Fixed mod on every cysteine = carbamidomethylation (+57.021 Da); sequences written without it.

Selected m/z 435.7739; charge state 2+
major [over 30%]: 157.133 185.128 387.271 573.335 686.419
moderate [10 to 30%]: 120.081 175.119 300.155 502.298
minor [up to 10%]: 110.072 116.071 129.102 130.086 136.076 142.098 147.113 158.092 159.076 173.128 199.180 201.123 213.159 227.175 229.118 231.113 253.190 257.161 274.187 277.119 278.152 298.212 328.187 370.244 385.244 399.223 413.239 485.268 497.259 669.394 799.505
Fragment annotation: 175.119 -> y1 +R; 573.335 -> y5; 686.419 -> y6 +L; 799.505 -> y7 +L; 185.128 -> b2 +AL; 298.212 -> b3 +L; 413.239 -> b4 +D; 158.092 -> y1-NH3; 669.394 -> y6-NH3; 157.133 -> a2; 385.244 -> a4; 199.180 -> internal LL-CO; 201.123 -> internal LD-CO; 213.159 -> internal VI; 227.175 -> internal LL; 229.118 -> internal LD; 328.187 -> internal LDV; 399.223 -> internal DVIA
Possible peptides: {"ALLDVIAR": 0.60, "ALILSPTR": 0.30, "LALALDVR": 0.10}

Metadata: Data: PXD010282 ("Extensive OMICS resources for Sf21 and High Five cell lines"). Organisms in this study: Spodoptera frugiperda and Trichoplusia ni. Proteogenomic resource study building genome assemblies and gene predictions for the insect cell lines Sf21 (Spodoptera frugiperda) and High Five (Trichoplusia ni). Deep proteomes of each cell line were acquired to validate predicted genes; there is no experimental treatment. Sample conditions: strain: Sf21; material: cells; extract: tryptic peptides, high pH reversed-phase prefractionated; method: MaxQuant Andromeda peak list, HCD FTMS. The peptides come from proteins digested with trypsin. Processing: isotope clusters collapsed and converted to charge 1; other peaks left as measured.